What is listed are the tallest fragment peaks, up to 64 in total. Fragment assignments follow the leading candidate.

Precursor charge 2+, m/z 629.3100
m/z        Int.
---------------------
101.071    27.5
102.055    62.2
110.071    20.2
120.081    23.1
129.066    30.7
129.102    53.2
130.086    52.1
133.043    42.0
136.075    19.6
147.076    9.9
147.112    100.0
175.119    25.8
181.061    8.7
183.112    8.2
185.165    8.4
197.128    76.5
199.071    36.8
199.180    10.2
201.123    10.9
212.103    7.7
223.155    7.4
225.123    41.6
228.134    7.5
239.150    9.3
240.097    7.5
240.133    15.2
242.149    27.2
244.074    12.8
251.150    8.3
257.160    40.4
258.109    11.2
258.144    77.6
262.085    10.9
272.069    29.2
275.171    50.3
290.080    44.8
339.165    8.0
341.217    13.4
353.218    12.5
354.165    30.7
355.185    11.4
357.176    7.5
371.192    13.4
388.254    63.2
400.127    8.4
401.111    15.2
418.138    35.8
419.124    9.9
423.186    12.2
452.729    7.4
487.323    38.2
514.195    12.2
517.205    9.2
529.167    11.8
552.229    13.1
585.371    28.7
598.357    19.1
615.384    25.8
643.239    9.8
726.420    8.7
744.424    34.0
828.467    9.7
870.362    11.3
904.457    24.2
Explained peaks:
y1: 147.112
y2: 275.171
y3: 388.254
y4: 487.323
y5: 615.384
y6: 744.424
y7: 904.457
y7(2+): 452.729
b2: 225.123
b3: 354.165
b4: 514.195
b5: 643.239
b7: 870.362
y1-H2O: 129.102
y1-NH3: 130.086
y2-H2O: 257.160
y2-NH3: 258.144
y5-NH3: 598.357
y6-H2O: 726.420
a2: 197.128
QV internal: 228.134
EQ-H2O internal: 240.097
LQ internal: 242.149
EQ internal: 258.109
EC[Carbamidomethyl]-CO internal: 262.085
EC[Carbamidomethyl]-H2O internal: 272.069
EC[Carbamidomethyl] internal: 290.080
EQV-H2O internal: 339.165
QVL internal: 341.217
EQV internal: 357.176
C[Carbamidomethyl]EQ-H2O internal: 400.127
EC[Carbamidomethyl]E-H2O internal: 401.111
C[Carbamidomethyl]EQ internal: 418.138
EC[Carbamidomethyl]E internal: 419.124
C[Carbamidomethyl]EQV internal: 517.205
imm Q: 101.071
imm E: 102.055
imm C(cam): 133.043
Suggested sequence: [Gln->pyro-Glu]-QLEC[Carbamidomethyl]EQVLQK
How sure: high
PTMs: cyclisation to pyroglutamate on the N-terminus and carbamidomethylation on C4
Elemental formula: C53H88N14O19S
Monoisotopic mass: 1256.6071 Da
Error: -1.3 ppm
Explained intensity: 75%
Cleavages seen: 8 of 9
Protein match: tRNA (uracil-5-)-methyltransferase homolog A (TRMT2A, Q8IZ69)
Position in protein: 188-197
Measured neutral mass: 1256.605 Da
Order not shown by the fragments: Q1-L2

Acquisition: Species: Homo sapiens. Conditions of this sample: run type: fraction series; strain: MHCC97H; material: cells; health: hepatocellular carcinoma; method: Q Exactive, data-dependent LC-MS/MS. Spectra were acquired by HCD fragmentation.